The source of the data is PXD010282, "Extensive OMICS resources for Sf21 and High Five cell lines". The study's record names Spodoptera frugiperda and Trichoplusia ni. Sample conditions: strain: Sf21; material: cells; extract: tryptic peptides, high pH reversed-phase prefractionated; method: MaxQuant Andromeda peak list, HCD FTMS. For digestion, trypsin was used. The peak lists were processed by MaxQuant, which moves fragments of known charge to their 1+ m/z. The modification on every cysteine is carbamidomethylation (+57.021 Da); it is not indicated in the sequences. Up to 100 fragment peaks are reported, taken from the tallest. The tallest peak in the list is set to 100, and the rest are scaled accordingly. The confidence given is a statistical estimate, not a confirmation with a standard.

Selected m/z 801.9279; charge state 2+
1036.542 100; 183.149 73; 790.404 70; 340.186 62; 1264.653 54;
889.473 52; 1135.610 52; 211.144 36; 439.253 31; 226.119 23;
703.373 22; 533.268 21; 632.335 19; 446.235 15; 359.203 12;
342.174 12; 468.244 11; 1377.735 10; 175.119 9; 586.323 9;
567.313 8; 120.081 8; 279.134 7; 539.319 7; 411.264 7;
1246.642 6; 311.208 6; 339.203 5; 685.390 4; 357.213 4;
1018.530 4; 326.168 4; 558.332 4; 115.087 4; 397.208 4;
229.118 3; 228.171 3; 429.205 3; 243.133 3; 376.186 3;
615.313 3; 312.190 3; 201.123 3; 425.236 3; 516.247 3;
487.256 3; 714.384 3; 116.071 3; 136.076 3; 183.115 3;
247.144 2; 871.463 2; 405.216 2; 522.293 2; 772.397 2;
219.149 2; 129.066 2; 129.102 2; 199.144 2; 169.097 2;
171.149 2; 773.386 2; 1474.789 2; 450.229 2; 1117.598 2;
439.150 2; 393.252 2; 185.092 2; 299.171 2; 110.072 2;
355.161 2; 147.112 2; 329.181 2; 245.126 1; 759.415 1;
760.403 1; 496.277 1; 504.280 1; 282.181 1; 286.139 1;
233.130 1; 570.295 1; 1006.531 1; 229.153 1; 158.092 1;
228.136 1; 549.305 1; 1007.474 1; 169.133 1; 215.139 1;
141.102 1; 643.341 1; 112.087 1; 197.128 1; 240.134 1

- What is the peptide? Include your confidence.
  {"GAPIEVFVSAVSSPSR": "99%"}

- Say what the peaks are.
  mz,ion
1036.542,y10
183.149,internal PI-CO
790.404,y8
340.186,internal PIE
1264.653,y12
889.473,y9
1135.610,y11
211.144,internal PI
439.253,internal PIEV
226.119,b3
703.373,y7
533.268,y5
632.335,y6
446.235,y4
359.203,y3
342.174,y3-NH3
468.244,b5
1377.735,y13
175.119,y1
586.323,internal PIEVF
567.313,b6
120.081,immonium F
539.319,a6
1246.642,y12-H2O
311.208,a4
339.203,b4
685.390,internal PIEVFV
357.213,internal VSAV
1018.530,y10-H2O
229.118,internal EV
429.205,y4-NH3
243.133,internal IE
376.186,internal EVF
615.313,y6-NH3
201.123,internal EV-CO
714.384,b7
247.144,internal VF
871.463,y9-H2O
405.216,internal FVSA
772.397,y8-H2O
219.149,internal VF-CO
129.066,b2
169.097,internal AP
1474.789,y14
1117.598,y11-H2O
185.092,internal SP
245.126,y2-NH3
282.181,internal API
158.092,y1-NH3
549.305,b6-H2O
215.139,internal IE-CO
141.102,internal AP-CO
112.087,immonium R-NH3

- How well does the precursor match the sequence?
  The calculated m/z is 801.9279, so the error is 0.0 ppm.

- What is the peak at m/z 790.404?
  Ion: y8. m/z: 790.404. Corresponds to the last 8 residues (SAVSSPSR), charge 1+.

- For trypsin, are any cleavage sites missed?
  No, none.